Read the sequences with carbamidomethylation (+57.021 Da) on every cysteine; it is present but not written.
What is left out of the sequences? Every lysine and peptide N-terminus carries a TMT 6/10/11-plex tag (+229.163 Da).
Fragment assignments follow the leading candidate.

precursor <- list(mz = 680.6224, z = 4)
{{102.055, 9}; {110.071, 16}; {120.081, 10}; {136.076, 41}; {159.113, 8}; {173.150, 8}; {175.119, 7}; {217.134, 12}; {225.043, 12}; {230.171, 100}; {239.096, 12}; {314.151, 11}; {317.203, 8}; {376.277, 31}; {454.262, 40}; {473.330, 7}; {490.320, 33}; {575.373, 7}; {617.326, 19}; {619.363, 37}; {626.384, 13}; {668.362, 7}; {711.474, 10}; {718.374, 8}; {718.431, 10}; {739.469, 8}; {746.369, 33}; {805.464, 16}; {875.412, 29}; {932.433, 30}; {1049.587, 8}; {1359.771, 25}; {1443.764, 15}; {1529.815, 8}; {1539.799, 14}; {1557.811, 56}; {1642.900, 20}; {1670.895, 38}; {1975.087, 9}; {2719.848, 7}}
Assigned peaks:
y1 +K: 376.277
y2 +N: 490.320
y3 +E: 619.363
y4 +V: 718.431
y5 +S: 805.464
y7 +PF: 1049.587
b1 +S: 317.203
b2 +H: 454.262
b3 +Y: 617.326
b4 +E: 746.369
b5 +E: 875.412
b6 +G: 932.433
b9 +PGK: 1443.764
b10 +N: 1557.811
b11 +L: 1670.895
b10-H2O: 1539.799
a4: 718.374
a10: 1529.815
a11: 1642.900
internal PGKN: 626.384
internal PGKNL: 739.469
immonium E: 102.055
immonium H: 110.071
immonium F: 120.081
immonium Y: 136.076
whole tag: 230.171
Putative IDs:
- SHYEEGPGKNLPFSVENK	0.99
Chemical formula: C114[13C]12H194N27[15N]3O36; Theoretical neutral mass: 2718.4586 Da; Error: +0.7 ppm; Share of listed intensity explained: 82%; Bonds covered: 14 of 17; Source protein: Cytochrome c oxidase subunit 7C, mitochondrial (COX7C, P15954); Location: 17-34; Protein's organism: Homo sapiens; Measured neutral mass: 2718.460 Da

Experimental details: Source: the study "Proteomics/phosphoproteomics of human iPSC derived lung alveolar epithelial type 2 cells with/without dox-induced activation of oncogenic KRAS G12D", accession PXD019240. Sample origin: Homo sapiens. Experimental condition: strain: iPSC line with NKX2-1 GFP and SFTPC tdTomato reporters; material: iPSC-derived alveolar epithelial type 2 cells; genotype: doxycycline-inducible KRAS G12D in AAVS1; extract: phosphopeptide enrichment; tmt mix: doxycycline vs vehicle. Digestion was done with trypsin. Note that the instrument was Q Exactive HF-X. Charge deconvolution was applied to those fragments whose charge was readable.